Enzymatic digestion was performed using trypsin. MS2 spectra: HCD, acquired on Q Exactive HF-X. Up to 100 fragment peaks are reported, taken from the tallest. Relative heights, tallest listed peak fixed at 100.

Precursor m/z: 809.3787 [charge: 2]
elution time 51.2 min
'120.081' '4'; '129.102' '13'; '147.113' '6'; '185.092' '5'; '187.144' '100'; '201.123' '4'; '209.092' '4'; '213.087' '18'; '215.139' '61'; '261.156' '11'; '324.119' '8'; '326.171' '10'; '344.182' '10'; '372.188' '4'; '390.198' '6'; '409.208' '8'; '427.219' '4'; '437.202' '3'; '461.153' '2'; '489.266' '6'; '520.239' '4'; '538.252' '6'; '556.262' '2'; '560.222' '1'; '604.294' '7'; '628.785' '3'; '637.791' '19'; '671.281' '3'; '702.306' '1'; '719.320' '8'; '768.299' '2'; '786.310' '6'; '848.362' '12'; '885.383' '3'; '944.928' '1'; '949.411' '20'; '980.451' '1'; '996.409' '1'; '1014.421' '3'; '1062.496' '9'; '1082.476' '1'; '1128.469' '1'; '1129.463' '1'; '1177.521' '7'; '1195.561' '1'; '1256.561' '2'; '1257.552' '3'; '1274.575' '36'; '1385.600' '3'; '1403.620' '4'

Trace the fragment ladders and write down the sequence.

Neutral precursor mass: 1616.743 Da, from m/z 809.3787 at charge 2+.

Beginning at water plus a proton (19.018), read the y ions from the C-terminus:
y1 147.113: +128.095 = K
y2 261.156: +114.043 = N
y3 390.198: +129.042 = E
y4 489.266: +99.068 = V
y5 604.294: +115.028 = D
y6 719.320: +115.026 = D
y7 848.362: +129.042 = E
y8 949.411: +101.049 = T
y9 1062.496: +113.085 = L/I
y10 1177.521: +115.025 = D
y11 1274.575: +97.054 = P
y12 1403.620: +129.045 = E
MH+ minus the last y ion: 214.13 = a gap that fits L/I + T (order open)

b ladder (N-terminus first), start = proton (1.007):
b2 215.139: +214.132 = a gap that fits L/I + T (order open)
b3 344.182: +129.043 = E
b5 556.262: +212.080 = a gap that fits D + P (order open)

That gives <214.132>EPDLTEDDVENK; these steps do not settle the rest. Mass does not tell L from I, so L stands for either.

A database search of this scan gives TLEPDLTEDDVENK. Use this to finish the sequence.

TL weighs 214.132, for the gap of 214.132.
Peptide mass: 1616.742 Da (calculated).

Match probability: 99%
Assignments:
187.144 → a2
215.139 → b2
1274.575 → y11
949.411 → y8
637.791 → y11++
213.087 → internal PD
129.102 → y1-H2O
848.362 → y7
261.156 → y2
344.182 → b3
326.171 → b3-H2O
1062.496 → y9
719.320 → y6
1177.521 → y10
604.294 → y5
538.252 → b5-H2O
489.266 → y4
390.198 → y3
147.113 → y1
185.092 → internal PD-CO
372.188 → y3-H2O
427.219 → internal PDLT
1403.620 → y12
1257.552 → y11-NH3
1385.600 → y12-H2O
628.785 → y11-H2O++
556.262 → b5
1256.561 → y11-H2O
461.153 → internal TEDD
702.306 → y12++